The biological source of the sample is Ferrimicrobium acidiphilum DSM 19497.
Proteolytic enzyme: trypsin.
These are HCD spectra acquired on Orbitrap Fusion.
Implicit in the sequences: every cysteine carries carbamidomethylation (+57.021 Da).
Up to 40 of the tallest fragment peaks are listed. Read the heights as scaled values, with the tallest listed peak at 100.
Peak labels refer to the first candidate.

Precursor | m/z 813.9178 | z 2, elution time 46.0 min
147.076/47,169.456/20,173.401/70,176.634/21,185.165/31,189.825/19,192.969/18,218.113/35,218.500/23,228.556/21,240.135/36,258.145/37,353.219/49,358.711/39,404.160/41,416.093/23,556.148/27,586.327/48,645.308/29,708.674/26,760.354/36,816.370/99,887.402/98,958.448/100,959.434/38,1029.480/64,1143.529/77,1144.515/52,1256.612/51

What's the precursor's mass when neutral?
Taking the proton mass 1.00728 off the m/z and then multiplying by 2 gives 1625.821 Da.

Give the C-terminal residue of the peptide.
That is methionine (M).

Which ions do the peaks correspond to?
- b3-H2O, 240.135
- b3, 258.145
- b4-H2O, 353.219
- y3, 404.160
- y6, 645.308
- y8, 816.370
- y9, 887.402
- y10, 958.448
- y11, 1029.480
- y12, 1143.529
- y13, 1256.612

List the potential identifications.
AVSLLNAAAGNGIAHTM[Oxidation]
Certainty: 85%
Not ruled out: AVSLLNAAAGNGIAH[Oxidation]TM 15%

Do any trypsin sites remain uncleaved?
None were missed.

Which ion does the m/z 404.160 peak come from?
The peak at m/z 404.160 is the ion y3, which here means the last 3 residues (HTM), charge 1+.

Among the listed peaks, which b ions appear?
b3.